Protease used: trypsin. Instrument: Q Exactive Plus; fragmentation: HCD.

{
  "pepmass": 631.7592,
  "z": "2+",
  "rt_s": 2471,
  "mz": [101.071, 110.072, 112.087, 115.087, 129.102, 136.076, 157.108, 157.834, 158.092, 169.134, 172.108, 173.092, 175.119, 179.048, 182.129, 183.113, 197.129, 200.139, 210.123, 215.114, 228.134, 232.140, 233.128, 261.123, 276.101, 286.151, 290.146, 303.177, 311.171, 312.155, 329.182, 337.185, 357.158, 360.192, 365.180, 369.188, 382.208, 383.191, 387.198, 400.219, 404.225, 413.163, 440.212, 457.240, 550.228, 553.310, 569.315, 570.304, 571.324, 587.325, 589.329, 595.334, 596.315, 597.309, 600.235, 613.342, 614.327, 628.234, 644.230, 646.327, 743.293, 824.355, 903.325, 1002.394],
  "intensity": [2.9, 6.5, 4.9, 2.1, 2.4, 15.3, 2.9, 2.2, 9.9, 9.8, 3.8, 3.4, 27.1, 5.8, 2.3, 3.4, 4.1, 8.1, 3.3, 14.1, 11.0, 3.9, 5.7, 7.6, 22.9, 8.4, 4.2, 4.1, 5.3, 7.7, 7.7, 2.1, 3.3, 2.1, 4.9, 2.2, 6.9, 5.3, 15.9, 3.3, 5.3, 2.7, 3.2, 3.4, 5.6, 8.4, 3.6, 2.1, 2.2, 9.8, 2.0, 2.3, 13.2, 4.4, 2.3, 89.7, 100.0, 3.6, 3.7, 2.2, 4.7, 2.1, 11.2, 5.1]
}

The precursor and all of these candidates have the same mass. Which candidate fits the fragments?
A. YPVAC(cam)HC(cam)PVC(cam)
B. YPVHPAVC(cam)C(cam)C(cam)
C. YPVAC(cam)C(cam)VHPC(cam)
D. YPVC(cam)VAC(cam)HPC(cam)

Best fit: D

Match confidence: near certain
Fragment assignments: {"110.07": "H immonium", "136.08": "Y immonium", "179.05": "y1", "233.13": "a2", "261.12": "b2", "276.10": "y2", "360.19": "b3", "413.16": "y3", "550.23": "y9 2+", "644.23": "y5", "743.29": "y6", "903.33": "y7", "1002.39": "y8"}